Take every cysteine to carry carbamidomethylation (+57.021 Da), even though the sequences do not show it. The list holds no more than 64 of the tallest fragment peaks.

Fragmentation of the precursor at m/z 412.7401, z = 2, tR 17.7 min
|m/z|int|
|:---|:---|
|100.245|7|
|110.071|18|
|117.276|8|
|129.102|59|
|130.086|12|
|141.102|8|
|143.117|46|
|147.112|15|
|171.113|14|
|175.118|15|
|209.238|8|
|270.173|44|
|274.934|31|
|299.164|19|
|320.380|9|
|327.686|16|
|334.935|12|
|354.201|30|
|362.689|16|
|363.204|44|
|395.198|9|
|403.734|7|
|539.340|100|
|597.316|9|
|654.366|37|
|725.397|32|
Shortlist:
1. VADHRVK (95%)
Protein: Laminin subunit gamma-1 (LAMC1, P11047) | Organism: Homo sapiens | Measured neutral mass: 823.466 Da | Order not fixed by the main ion series: H4-V6
Annotated peaks: 110.071: imm H; 129.102: y1-H2O; 130.086: y1-NH3; 143.117: a2; 147.112: y1; 171.113: b2; 270.173: y4++; 327.686: y5++; 354.201: y6-H2O++; 363.204: y6++; 403.734: prec-H2O++; 539.340: y4; 654.366: y5; 725.397: y6

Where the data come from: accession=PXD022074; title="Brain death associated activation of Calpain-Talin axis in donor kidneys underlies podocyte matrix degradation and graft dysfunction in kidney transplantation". Sample species: Homo sapiens. Sample conditions: run type: fraction series; material: kidney cortex biopsy, pooled; fraction: gel slice 05. Cleaved with trypsin. The data come from Q Exactive HF.